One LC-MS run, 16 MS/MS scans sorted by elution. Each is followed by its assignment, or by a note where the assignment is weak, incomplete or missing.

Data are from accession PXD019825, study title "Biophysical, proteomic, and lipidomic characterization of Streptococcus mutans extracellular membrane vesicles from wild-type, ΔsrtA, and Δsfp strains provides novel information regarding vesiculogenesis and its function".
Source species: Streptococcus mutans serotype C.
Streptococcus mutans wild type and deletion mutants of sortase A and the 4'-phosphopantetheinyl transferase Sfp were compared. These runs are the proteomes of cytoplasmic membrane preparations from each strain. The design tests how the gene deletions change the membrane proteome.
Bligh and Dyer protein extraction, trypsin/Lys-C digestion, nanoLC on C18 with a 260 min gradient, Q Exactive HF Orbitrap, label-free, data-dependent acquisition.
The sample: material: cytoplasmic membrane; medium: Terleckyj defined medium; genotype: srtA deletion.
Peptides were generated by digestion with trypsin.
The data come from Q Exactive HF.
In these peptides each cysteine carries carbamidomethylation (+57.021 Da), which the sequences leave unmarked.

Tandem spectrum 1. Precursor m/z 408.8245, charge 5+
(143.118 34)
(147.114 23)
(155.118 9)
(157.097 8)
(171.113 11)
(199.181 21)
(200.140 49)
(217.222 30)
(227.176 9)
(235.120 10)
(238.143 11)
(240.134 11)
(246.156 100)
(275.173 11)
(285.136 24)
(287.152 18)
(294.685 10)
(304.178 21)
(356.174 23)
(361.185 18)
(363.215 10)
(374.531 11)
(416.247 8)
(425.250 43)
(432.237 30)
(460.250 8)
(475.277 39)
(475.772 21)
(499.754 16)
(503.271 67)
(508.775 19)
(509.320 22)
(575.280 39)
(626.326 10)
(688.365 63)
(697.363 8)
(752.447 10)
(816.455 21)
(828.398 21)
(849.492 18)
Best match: ILYGMNELGVTPDKPHKK
Est. probability: 90%
Fragment assignments: 425.250 y7(2+) | 147.114 y1 | 509.320 y4 | 199.181 a2 | 475.772 y8(2+) | 849.492 y7 | 752.447 y6 | 227.176 b2 | 416.247 y7-H2O(2+)
Likely co-fragmented peptide: FRQALAEKLDVDAR/4 at m/z 408.73, with 246.156 y2 | 304.178 b2 | 361.185 y3 | 432.237 b3 | 460.250 y4 | 503.271 b4 | 575.280 y5 | 688.365 y6 | 816.455 y7

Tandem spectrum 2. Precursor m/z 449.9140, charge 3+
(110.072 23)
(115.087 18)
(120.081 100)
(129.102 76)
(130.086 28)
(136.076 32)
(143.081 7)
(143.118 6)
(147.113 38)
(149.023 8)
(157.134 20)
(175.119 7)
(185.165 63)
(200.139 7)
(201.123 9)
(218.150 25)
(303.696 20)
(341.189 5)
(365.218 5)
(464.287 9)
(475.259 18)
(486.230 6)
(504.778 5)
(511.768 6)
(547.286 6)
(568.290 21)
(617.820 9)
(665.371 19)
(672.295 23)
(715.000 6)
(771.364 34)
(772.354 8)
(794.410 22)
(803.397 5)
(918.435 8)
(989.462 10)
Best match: LVADDRVDVFAK
Est. probability: 99%
Fragment assignments: 120.081 imm(F) | 129.102 y1-H2O | 185.165 a2 | 147.113 y1 | 130.086 y1-NH3 | 218.150 y2 | 568.290 y10(2+) | 475.259 y8(2+) | 464.287 y4 | 617.820 y11(2+) | 201.123 y2-NH3 | 200.139 y2-H2O | 486.230 internal DDRV | 365.218 y3

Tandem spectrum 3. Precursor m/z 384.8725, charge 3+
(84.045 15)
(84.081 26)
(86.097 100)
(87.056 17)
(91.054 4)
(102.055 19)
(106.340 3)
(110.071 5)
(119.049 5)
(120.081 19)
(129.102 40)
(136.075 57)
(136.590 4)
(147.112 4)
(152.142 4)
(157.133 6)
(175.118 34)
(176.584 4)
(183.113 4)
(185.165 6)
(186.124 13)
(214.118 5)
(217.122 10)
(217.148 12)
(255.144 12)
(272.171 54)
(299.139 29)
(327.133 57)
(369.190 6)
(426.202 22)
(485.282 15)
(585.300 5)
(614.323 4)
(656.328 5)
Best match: YYVIEVNPR
Est. probability: 99%
Fragment assignments: 86.097 imm(L/I) | 327.133 b2 | 136.075 imm(Y) | 272.171 y2 | 175.118 y1 | 299.139 a2 | 426.202 b3 | 102.055 imm(E) | 87.056 imm(N) | 485.282 y4 | 84.045 imm(E-H2O) | 186.124 internal VN-CO | 255.144 y2-NH3 | 369.190 y3-NH3 | 214.118 internal VN | 614.323 y5 | 136.590 y2(2+)

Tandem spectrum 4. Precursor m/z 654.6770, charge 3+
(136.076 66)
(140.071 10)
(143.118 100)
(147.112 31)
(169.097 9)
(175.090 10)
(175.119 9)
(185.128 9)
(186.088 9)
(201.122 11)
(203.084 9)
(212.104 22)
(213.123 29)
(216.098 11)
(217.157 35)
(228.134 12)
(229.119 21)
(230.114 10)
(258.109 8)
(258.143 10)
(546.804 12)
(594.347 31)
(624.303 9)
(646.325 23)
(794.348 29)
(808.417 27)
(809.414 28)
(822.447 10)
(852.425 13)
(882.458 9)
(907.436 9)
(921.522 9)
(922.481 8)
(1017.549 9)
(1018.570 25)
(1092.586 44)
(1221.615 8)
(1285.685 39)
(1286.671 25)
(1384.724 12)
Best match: QTINANVEPLHVANWQK
Est. probability: 90%
Fragment assignments: 1092.586 y9 | 147.112 y1 | 646.325 y5 | 212.104 b2-H2O | 852.425 b8-H2O | 546.804 y9(2+) | 258.143 y2-NH3 | 230.114 b2 | 882.458 y7 | 624.303 b6-H2O | 1221.615 y10

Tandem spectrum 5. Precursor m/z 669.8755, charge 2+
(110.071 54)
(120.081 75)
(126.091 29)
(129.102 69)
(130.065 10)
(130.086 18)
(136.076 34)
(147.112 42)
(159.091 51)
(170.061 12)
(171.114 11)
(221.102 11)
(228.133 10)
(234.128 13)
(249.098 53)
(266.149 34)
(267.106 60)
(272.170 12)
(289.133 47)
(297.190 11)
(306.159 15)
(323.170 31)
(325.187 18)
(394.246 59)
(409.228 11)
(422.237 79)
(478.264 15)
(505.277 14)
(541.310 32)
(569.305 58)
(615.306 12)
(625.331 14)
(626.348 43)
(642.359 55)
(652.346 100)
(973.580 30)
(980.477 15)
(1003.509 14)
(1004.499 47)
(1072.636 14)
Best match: EHVGDVLMVIVK
Est. probability: 90%
Fragment assignments: 129.102 y1-H2O | 267.106 b2 | 110.071 imm(H) | 249.098 b2-H2O | 147.112 y1 | 973.580 y9 | 130.086 y1-NH3 | 980.477 b9 | 1072.636 y10

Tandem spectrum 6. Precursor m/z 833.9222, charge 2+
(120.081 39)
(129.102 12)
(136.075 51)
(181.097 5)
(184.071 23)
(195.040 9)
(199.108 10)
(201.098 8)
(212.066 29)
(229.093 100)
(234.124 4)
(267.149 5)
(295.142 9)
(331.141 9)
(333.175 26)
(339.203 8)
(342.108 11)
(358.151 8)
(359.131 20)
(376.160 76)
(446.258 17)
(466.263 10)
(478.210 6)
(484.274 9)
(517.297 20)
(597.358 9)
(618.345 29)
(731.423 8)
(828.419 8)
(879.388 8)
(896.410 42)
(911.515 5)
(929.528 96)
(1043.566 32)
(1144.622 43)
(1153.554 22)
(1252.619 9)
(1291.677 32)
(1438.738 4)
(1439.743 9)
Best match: NNFFTNPTLTAIGEK
Est. probability: 99%
Fragment assignments: 229.093 b2 | 929.528 y9 | 376.160 b3 | 1144.622 y11 | 120.081 imm(F) | 1291.677 y12 | 1043.566 y10 | 618.345 y6 | 212.066 b2-NH3 | 333.175 y3 | 359.131 b3-NH3 | 517.297 y5 | 446.258 y4 | 129.102 y1-H2O | 199.108 internal PT | 597.358 internal PTLTAI | 295.142 internal FF | 484.274 internal PTLTA | 358.151 b3-H2O | 201.098 a2 | 731.423 y7 | 267.149 internal FF-CO | 181.097 internal PT-H2O | 911.515 y9-H2O | 1438.738 y13

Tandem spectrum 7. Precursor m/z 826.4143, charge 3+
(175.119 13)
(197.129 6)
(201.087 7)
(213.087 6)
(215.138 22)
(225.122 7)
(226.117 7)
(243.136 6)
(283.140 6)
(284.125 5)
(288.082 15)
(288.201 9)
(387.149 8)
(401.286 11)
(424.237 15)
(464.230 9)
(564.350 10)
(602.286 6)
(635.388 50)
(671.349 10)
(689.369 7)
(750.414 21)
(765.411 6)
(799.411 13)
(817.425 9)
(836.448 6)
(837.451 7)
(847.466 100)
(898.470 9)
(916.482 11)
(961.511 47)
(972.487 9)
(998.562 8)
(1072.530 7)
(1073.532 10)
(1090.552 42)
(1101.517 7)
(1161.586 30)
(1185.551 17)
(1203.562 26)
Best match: ELGNKFQVDGDLAENPDAYIIR
Est. probability: 99%
Fragment assignments: 847.466 y7 | 635.388 y5 | 961.511 y8 | 1090.552 y9 | 1161.586 y10 | 1203.562 b11 | 215.138 a2 | 750.414 y6 | 1185.551 b11-H2O | 424.237 y7(2+) | 288.082 internal DGD | 175.119 y1 | 799.411 b7-H2O | 916.482 b8 | 401.286 y3 | 1073.532 y9-NH3 | 671.349 b6-H2O | 564.350 y4 | 288.201 y2 | 898.470 b8-H2O | 817.425 b7 | 387.149 internal VDGD | 689.369 b6 | 201.087 internal AE | 225.122 b2-H2O | 243.136 b2 | 602.286 b11(2+) | 213.087 internal PD | 284.125 internal PDA

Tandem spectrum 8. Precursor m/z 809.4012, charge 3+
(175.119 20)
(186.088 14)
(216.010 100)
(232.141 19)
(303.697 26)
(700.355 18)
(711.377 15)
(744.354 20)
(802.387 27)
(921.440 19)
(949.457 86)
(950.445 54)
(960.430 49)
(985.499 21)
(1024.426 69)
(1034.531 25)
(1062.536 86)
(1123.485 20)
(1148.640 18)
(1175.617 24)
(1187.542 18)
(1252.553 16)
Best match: RGELVSCFLIQVTDDM(ox)NSIGR
Est. probability: 90%
Fragment assignments: 949.457 b8 | 1062.536 b9 | 1024.426 y9 | 960.430 y9-CH4SO | 802.387 b7 | 1175.617 b10 | 1123.485 y10 | 175.119 y1 | 232.141 y2

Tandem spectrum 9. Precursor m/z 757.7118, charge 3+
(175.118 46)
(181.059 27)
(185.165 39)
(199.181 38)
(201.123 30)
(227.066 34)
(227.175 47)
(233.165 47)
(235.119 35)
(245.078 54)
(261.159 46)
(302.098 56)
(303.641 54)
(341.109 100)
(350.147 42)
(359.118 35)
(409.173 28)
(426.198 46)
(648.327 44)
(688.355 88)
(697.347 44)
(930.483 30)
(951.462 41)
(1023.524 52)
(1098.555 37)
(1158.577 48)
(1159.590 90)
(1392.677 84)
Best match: EDNIFIFPHDLLESPDLEK
Est. probability: 90%
Fragment assignments: 341.109 b3-H2O | 688.355 y6 | 1392.677 y12 | 245.078 b2 | 1158.577 y10 | 648.327 y11(2+) | 350.147 internal PHD | 359.118 b3 | 227.066 b2-H2O | 930.483 y8

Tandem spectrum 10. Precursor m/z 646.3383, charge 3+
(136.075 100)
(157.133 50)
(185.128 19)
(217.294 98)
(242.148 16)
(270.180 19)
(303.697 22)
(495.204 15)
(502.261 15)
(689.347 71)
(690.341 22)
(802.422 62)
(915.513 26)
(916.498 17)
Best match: AAIDNGGLFYLIADENIK
Est. probability: 60%
Fragment assignments: 136.075 imm(Y) | 689.347 y6 | 802.422 y7 | 157.133 internal AI-CO | 915.513 y8 | 185.128 internal AI

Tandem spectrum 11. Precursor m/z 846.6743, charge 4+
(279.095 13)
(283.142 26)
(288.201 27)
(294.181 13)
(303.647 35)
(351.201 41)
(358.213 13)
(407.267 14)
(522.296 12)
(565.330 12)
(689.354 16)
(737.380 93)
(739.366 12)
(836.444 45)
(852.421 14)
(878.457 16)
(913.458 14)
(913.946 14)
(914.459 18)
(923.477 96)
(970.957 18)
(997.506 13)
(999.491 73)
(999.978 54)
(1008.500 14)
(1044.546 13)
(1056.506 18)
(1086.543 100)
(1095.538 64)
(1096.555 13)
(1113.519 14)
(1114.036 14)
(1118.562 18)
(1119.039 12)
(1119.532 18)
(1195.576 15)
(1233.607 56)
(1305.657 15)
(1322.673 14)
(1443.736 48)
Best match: YKTTTLSTVYDLGDSDNNRLQYALEDLFK
Est. probability: 90%
Fragment assignments: 999.491 y17(2+) | 1443.736 b13 | 970.957 y16(2+) | 878.457 b8-H2O | 407.267 y3 | 1113.519 y19(2+) | 913.458 y15(2+) | 294.181 y2 | 522.296 y4

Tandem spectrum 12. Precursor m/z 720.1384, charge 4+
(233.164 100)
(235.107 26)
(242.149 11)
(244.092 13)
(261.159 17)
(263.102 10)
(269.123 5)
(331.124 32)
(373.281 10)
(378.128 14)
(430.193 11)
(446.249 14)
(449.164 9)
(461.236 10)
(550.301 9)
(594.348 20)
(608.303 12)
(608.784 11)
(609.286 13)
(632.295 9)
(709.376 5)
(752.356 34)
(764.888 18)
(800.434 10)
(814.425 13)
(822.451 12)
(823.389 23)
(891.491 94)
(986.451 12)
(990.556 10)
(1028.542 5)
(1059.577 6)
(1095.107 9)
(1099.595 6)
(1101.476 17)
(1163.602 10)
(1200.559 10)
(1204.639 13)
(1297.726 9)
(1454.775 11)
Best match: FISDQVAGLEHLIHIDVVPGNSYLLK
Est. probability: 60%
Fragment assignments: 233.164 a2 | 891.491 y8 | 331.124 internal SDQ | 261.159 b2 | 446.249 y8(2+) | 1204.639 y11 | 242.149 internal AGL | 430.193 internal SDQV | 990.556 y9 | 373.281 y3 | 269.123 internal PGN
Likely co-fragmented peptide: SVDSSIQIQVDYAGSFGDAAK/3 at m/z 720.01, with 461.236 y5 | 608.303 y6 | 752.356 y8 | 823.389 y9 | 986.451 y10 | 1101.476 y11

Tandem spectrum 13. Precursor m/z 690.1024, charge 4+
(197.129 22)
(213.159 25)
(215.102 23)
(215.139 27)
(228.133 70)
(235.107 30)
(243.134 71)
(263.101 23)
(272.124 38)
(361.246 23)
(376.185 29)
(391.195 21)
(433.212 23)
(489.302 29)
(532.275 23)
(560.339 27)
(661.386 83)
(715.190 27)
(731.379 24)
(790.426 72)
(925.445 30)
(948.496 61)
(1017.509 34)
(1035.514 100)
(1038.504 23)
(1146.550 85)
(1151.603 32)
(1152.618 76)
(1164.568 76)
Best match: GVDFLAQGTLYTDVIESGTETAQTIK
Est. probability: 90%
Fragment assignments: 1035.514 y10 | 1146.550 y11-H2O | 661.386 y6 | 1164.568 y11 | 790.426 y7 | 243.134 internal IE | 948.496 y9 | 272.124 b3 | 1017.509 y10-H2O | 235.107 internal DF-CO | 376.185 internal DFL | 489.302 y4 | 215.139 internal TL | 560.339 y5 | 213.159 internal VI | 731.379 b7 | 215.102 internal VD | 361.246 y3 | 532.275 b5 | 263.101 internal DF | 197.129 internal TL-H2O

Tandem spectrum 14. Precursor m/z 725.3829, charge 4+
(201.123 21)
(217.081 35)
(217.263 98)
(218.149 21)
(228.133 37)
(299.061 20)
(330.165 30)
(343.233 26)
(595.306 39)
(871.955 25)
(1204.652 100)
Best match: TDLVQVTASLEALSEHPLSQAIVDYAK
Est. probability: 60%
Fragment assignments: 1204.652 y11 | 595.306 y5 | 228.133 internal VQ | 217.081 b2 | 330.165 b3 | 201.123 y2-NH3 | 218.149 y2

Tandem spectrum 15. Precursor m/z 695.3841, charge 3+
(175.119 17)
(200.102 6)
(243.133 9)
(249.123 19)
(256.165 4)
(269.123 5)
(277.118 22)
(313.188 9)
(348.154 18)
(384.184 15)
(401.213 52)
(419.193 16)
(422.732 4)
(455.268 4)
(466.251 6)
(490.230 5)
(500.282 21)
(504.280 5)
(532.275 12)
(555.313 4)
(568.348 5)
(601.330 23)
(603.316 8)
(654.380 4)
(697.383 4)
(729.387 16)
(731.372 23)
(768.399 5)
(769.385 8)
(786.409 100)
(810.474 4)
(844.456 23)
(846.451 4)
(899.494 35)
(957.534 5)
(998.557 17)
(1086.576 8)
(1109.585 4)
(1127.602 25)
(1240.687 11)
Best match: FEAAIAQIIEVLGQTVPER
Est. probability: 99%
Fragment assignments: 786.409 y7 | 401.213 y3 | 899.494 y8 | 1127.602 y10 | 601.330 y5 | 844.456 b8 | 731.372 b7 | 277.118 b2 | 500.282 y4 | 249.123 a2 | 348.154 b3 | 175.119 y1 | 998.557 y9 | 729.387 y6 | 419.193 b4 | 384.184 y3-NH3 | 532.275 b5 | 1240.687 y11 | 313.188 internal IAQ | 243.133 internal IE | 1086.576 b10 | 769.385 y7-NH3 | 603.316 b6 | 200.102 internal AQ | 957.534 b9 | 504.280 a5 | 768.399 y7-H2O | 256.165 internal AAI | 1109.585 y10-H2O

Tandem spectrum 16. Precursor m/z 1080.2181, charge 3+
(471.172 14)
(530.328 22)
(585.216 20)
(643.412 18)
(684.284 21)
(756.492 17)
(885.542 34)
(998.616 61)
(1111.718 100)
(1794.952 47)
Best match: AGVDSFYDIYVDVPDEENVILEILELLR
Est. probability: 90%
Fragment assignments: 1111.718 y9 | 998.616 y8 | 1794.952 y15 | 885.542 y7 | 530.328 y4 | 684.284 internal PDEENV | 585.216 internal PDEEN | 643.412 y5 | 756.492 y6 | 471.172 internal PDEE